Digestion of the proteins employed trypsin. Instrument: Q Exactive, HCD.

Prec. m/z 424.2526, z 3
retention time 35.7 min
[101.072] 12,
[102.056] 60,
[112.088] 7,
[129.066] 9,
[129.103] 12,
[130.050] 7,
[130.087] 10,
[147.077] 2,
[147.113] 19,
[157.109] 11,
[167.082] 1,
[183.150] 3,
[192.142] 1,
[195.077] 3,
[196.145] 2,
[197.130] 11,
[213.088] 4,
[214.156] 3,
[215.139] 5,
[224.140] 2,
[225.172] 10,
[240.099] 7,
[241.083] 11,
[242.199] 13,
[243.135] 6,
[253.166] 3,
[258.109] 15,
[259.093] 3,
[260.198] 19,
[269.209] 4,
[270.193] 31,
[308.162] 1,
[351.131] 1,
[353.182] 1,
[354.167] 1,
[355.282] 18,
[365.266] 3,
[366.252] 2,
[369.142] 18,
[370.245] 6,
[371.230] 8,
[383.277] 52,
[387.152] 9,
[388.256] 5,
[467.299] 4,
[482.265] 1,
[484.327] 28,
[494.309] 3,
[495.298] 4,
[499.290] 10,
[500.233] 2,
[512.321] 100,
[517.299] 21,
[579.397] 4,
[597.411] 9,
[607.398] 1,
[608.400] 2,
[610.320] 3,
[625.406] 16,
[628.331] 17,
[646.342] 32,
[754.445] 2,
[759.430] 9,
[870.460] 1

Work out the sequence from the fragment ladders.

The neutral mass is 1269.736 Da for the 3+ precursor at m/z 424.2526.

The y ladder begins at 19.018 (water plus a proton) and is read from the C-terminus:
y1 147.113: +128.095 = K
y2 260.198: +113.085 = L/I
y3 388.256: +128.058 = Q
y4 517.299: +129.043 = E
y5 646.342: +129.043 = E
y6 759.430: +113.088 = L/I
Mass difference, last y ion to MH+: 511.31 = unidentified residues

b ions read from the N-terminal end; the starting point is a proton (1.007):
b2 270.193: +269.186 = a mass that would fit L/I + R
b3 383.277: +113.084 = L/I
b4 512.321: +129.044 = E
b5 625.406: +113.085 = L/I
b6 754.445: +129.039 = E

So far the sequence reads <gap 269.186>LELEEQLK, with masses in place of the unread parts. Any L could be I.

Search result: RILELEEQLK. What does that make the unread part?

RI weighs 269.185, for the gap of 269.186.
The whole peptide comes to 1269.729 Da, against 1269.736 measured.

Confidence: 99%
Annotated peaks:
101.072: immonium Q
102.056: immonium E
112.088: immonium R-NH3
129.103: y1-H2O
130.087: y1-NH3
147.113: y1
192.142: b3++
215.139: int LE-CO
240.099: int EQ-H2O
241.083: int EE-H2O
242.199: a2
243.135: int LE
253.166: b2-NH3
258.109: int EQ
259.093: int EE
260.198: y2
270.193: b2
355.282: a3
365.266: b3-H2O
366.252: b3-NH3
369.142: int EEQ-H2O
370.245: y3-H2O
371.230: y3-NH3
383.277: b3
387.152: int EEQ
388.256: y3
484.327: a4
494.309: b4-H2O
495.298: b4-NH3
499.290: y4-H2O
500.233: int LEEQ
512.321: b4
517.299: y4
597.411: a5
607.398: b5-H2O
625.406: b5
628.331: y5-H2O
646.342: y5
754.445: b6
759.430: y6
870.460: y7-H2O